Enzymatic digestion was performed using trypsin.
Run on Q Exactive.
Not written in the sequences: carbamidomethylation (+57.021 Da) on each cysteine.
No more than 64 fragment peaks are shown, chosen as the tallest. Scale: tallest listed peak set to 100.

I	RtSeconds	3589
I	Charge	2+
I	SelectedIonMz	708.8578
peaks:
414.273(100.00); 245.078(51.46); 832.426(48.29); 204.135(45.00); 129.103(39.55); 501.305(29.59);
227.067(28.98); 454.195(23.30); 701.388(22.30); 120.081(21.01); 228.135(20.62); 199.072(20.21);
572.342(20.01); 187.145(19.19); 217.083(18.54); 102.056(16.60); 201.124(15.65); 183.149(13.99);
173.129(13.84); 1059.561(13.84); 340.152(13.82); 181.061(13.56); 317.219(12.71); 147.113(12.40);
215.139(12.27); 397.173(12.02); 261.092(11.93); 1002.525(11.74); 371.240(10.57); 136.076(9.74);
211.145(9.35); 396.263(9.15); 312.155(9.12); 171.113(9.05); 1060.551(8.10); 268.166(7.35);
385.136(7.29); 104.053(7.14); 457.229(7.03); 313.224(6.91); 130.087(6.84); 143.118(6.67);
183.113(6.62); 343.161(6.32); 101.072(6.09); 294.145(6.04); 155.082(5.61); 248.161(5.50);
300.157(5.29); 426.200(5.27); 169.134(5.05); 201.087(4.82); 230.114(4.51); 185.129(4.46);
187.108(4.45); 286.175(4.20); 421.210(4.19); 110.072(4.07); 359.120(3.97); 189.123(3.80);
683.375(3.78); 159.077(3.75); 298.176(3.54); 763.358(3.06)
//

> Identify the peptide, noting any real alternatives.
EDLGGLMEASPLGK
ID confidence: confident, 99%

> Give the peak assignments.
a_1 = 102.056, imm(M) = 104.053, y_1-H2O = 129.103, y_1-NH3 = 130.087, internal-LG-CO = 143.118, y_1 = 147.113, internal-AS = 159.077, internal-LG = 171.113, internal-PL-CO = 183.149, y_2-NH3 = 187.108, internal-EA = 201.087, y_2 = 204.135, internal-PL = 211.145, a_2 = 217.083, b_2-H2O = 227.067, internal-LGG = 228.135, b_2 = 245.078, internal-ME = 261.092, internal-PLG = 268.166, internal-SPL = 298.176, y_3 = 317.219, b_3-H2O = 340.152, internal-DLGG = 343.161, y_4-H2O = 396.263, b_4-H2O = 397.173, y_4 = 414.273, b_5-H2O = 454.195, y_5 = 501.305, y_6 = 572.342, y_7-H2O = 683.375, y_7 = 701.388, y_8 = 832.426, y_10 = 1002.525, y_11 = 1059.561

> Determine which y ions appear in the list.
y1, y2, y3, y4, y5, y6, y7, y8, y10 and y11.

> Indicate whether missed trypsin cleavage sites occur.
No, none.